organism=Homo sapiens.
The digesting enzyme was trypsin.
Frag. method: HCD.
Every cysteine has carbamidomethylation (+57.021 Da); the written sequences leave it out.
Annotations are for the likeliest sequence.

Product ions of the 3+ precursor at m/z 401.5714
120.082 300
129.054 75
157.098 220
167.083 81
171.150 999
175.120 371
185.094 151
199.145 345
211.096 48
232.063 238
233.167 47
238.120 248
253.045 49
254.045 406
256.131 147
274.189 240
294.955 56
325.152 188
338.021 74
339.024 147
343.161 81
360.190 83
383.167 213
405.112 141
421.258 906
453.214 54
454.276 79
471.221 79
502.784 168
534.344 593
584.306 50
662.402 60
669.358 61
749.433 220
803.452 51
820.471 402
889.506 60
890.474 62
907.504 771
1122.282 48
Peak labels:
ion	m/z
a2	171.150
y3	421.258
y8	907.504
y4	534.344
y7	820.471
y1	175.120
b2	199.145
immonium F	120.082
internal PSA-H2O	238.120
y2	274.189
internal PS-CO	157.098
y6	749.433
y9 2+	502.784
internal PS	185.094
internal PSA	256.131
internal PSAS	343.161
internal PS-H2O	167.083
internal PSASQ	471.221
y8-NH3	890.474
b7	669.358
y5	662.402
y7-NH3	803.452
internal PSASQL	584.306
Leading candidate: VVPSASQLFVR
Estimated probability: 0.99
PTMs: none
Error: +8.7 ppm
Explained intensity: 77%
Backbone bonds with an ion: 9 of 10
Protein's organism: Homo sapiens
Observed mass: 1201.692 Da